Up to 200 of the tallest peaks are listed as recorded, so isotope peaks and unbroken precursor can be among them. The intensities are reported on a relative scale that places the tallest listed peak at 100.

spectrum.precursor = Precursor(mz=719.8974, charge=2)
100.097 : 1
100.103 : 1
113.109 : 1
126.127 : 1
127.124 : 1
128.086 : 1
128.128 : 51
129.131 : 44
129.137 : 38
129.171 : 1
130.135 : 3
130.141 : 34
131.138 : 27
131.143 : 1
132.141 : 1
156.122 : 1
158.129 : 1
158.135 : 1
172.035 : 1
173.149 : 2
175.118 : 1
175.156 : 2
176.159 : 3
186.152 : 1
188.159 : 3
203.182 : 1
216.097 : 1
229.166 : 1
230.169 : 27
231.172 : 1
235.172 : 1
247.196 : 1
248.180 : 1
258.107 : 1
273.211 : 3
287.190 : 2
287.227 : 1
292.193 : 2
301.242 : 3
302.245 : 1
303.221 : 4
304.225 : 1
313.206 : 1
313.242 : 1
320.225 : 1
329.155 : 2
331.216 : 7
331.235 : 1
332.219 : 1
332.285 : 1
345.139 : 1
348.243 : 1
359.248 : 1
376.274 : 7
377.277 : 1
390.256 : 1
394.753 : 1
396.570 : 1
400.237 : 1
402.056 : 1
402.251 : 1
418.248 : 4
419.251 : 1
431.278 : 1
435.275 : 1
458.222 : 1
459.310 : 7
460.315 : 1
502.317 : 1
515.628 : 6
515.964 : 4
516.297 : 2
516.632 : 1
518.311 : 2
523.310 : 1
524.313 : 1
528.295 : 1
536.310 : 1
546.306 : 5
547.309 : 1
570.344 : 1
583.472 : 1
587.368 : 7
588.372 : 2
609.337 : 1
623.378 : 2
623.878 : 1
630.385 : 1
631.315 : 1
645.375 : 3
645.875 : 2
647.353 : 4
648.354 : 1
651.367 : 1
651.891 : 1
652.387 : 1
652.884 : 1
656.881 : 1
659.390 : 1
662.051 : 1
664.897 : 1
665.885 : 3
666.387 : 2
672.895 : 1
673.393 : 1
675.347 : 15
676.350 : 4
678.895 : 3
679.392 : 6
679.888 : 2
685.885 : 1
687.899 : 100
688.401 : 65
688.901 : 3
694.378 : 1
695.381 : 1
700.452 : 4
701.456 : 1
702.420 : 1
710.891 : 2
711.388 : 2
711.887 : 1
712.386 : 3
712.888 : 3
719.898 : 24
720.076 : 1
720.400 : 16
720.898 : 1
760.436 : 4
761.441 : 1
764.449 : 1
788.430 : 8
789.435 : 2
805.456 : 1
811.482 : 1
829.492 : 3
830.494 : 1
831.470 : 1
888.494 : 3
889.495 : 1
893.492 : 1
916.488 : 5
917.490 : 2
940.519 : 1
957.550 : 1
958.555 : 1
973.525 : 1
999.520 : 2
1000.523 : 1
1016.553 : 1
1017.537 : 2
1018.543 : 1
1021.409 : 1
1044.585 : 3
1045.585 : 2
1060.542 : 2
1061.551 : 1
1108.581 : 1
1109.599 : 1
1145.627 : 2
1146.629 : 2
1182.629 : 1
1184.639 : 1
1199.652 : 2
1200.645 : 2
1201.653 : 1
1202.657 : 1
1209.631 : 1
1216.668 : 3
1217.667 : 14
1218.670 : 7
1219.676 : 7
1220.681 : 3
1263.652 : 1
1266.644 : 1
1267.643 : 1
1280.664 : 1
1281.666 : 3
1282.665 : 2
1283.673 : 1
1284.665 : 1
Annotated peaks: 126.13: reporter ion, 127.12: reporter ion, 128.13: reporter ion, 129.13: reporter ion, 129.14: reporter ion, 130.14: reporter ion, 130.14: reporter ion, 131.14: reporter ion, 131.14: reporter ion, 132.14: reporter ion isotope, 230.17: tag ion, 231.17: tag ion isotope, 303.22: a(1), 304.23: a(1) isotope, 331.22: b(1), 332.22: b(1) isotope, 359.25: y(1)-NH3, 376.27: y(1), 377.28: y(1) isotope, 390.26: a(2), 400.24: b(2)-H2O, 418.25: b(2), 419.25: b(2) isotope, 459.31: y(2)-CH4SO, 460.32: y(2)-CH4SO isotope, 518.31: a(3), 523.31: y(2), 524.31: y(2) isotope, 528.30: b(3)-H2O, 546.31: b(3), 547.31: b(3) isotope, 587.37: y(3)-CH4SO, 588.37: y(3)-CH4SO isotope, 647.35: a(4), 648.35: a(4) isotope, 651.37: y(3), 675.35: b(4), 676.35: b(4) isotope, 687.90: prec-CH4SO²⁺, 688.40: prec-CH4SO²⁺ isotope, 688.90: prec-CH4SO²⁺ 2nd isotope, 700.45: y(4)-CH4SO, 701.46: y(4)-CH4SO isotope, 710.89: prec-H2O²⁺, 711.39: prec-NH3²⁺, 711.89: prec-NH3²⁺ isotope, 719.90: prec²⁺, 720.40: prec²⁺ isotope, 720.90: prec²⁺ 2nd isotope, 760.44: a(5), 761.44: a(5) isotope, 764.45: y(4), 788.43: b(5), 789.44: b(5) isotope, 829.49: y(5)-CH4SO, 830.49: y(5)-CH4SO isotope, 888.49: a(6), 889.50: a(6) isotope, 893.49: y(5), 916.49: b(6), 917.49: b(6) isotope, 957.55: y(6)-CH4SO, 958.56: y(6)-CH4SO isotope, 999.52: b(7)-CH4SO, 1000.52: b(7)-CH4SO isotope, 1044.59: y(7)-CH4SO, 1045.59: y(7)-CH4SO isotope, 1108.58: y(7)
Putative peptide: (tmt)-TSQEIQM(ox)K(tmt) 0.50 / (tmt)-TSQELQM(ox)K(tmt) 0.50
Leucine and isoleucine cannot be told apart here.
Precursor neutral mass: 1437.780 Da

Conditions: In terms of species, the sample is from Mus musculus. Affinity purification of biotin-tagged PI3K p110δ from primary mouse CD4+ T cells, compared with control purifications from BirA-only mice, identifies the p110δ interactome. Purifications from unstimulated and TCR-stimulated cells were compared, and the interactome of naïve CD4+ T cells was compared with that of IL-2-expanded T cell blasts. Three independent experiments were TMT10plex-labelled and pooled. Conditions of this sample: material: CD4+ T cell blasts; extract: streptavidin affinity purification; mixed: p110δ-AviTag vs control pull-down, unstimulated vs TCR-stimulated. Proteins were digested with trypsin. Setup: Q Exactive Plus, HCD.